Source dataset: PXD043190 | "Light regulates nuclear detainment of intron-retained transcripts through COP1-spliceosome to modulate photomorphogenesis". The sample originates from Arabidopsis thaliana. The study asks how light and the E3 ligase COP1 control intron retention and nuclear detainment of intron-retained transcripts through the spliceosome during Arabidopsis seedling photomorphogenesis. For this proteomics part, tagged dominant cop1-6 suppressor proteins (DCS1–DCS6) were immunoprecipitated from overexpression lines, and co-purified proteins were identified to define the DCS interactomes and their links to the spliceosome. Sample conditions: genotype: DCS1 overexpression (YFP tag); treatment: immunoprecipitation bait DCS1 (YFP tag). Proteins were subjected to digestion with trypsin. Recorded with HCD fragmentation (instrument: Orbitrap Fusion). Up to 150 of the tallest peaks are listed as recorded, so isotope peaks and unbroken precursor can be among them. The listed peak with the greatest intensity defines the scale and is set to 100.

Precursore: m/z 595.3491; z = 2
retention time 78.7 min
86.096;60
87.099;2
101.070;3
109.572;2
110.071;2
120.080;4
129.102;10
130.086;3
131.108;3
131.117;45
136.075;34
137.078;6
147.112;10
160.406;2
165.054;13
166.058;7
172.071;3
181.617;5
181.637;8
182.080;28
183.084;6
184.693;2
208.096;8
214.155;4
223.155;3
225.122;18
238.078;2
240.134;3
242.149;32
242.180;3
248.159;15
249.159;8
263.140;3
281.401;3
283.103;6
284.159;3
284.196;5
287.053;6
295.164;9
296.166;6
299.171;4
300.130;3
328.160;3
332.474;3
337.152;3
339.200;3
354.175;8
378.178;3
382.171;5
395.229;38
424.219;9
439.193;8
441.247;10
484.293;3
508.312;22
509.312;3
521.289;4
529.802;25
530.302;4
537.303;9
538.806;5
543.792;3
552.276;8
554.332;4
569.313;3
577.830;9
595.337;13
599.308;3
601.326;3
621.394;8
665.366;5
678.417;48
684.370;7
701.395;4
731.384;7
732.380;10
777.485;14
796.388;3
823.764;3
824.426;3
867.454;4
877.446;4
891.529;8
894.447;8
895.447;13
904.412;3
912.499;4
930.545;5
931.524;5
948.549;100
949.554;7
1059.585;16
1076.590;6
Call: LQGNVGLIFTK
ID confidence: 0.99
Could also be: -
Modified residues: none | Molecular formula: C55H92N14O15 | Precursor mass error: -2.5 ppm | Share of listed intensity explained: 55% | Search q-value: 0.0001 | Measured neutral mass: 1188.684 Da | Residues whose order the peaks leave open: none
Matched peaks: y1 (147.112) | y2 (248.159) | y3 (395.229) | y4 (508.312) | y5 (621.394) | y6 (678.417) | y7 (777.485) | y8 (891.529) | y9 (948.549) | y10 2+ (538.806) | b2 (242.149) | b3 (299.171) | y1-H2O (129.102) | y1-NH3 (130.086) | y9-H2O (930.545) | y9-NH3 (931.524) | y10-NH3 (1059.585) | y10-H2O 2+ (529.802) | b2-NH3 (225.122) | b6-NH3 (552.276) | b7-NH3 (665.366) | a2 (214.155) | int. GN (172.071) | int. GLI (284.196) | int. QGN (300.130) | int. GNVG (328.160) | Imm-L/I (86.096) | Imm-Q (101.070) | Imm-F (120.080) | Imm-L/I iso1 (87.099) | y4 iso1 (509.312) | y10-H2O 2+ iso1 (530.302) | y9 iso1 (949.554)